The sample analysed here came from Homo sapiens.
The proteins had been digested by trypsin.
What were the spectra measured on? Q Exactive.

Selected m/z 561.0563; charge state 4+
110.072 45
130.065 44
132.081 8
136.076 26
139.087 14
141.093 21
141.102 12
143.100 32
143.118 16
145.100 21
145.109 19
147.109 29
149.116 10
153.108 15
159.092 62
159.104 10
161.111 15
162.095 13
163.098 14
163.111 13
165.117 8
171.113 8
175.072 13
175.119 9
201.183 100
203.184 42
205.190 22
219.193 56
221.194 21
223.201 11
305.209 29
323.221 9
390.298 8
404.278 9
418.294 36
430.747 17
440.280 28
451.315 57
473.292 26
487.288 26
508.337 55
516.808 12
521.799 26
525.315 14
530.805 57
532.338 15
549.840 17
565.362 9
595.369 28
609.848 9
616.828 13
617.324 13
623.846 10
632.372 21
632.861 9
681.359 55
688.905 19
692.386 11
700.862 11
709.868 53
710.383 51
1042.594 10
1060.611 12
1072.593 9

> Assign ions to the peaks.
- 451.315: y(1) +K[+304.2054]
- 508.337: y(2) +G
- 595.369: y(3) +S
- 430.747: b(5)^2
- 487.288: b(6)^2 +I
- 1060.611: b(7) +S
- 530.805: b(7)^2
- 623.846: b(8)^2 +W
- 681.359: b(9)^2 +D
- 709.868: b(10)^2 +G
- 692.386: y(4)-H2O
- 1042.594: b(7)-H2O
- 521.799: b(7)-H2O^2
- 700.862: b(10)-H2O^2
- 159.092: imm W
- 305.209: cleaved tag

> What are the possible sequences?
[+304.2054]-NRPTSISWDGLDSGK[+304.2054], probability 0.99

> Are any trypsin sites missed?
There are none.

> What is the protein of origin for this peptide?
Phosphatidylethanolamine-binding protein 1 (PEBP1, P30086), residues 48 to 62.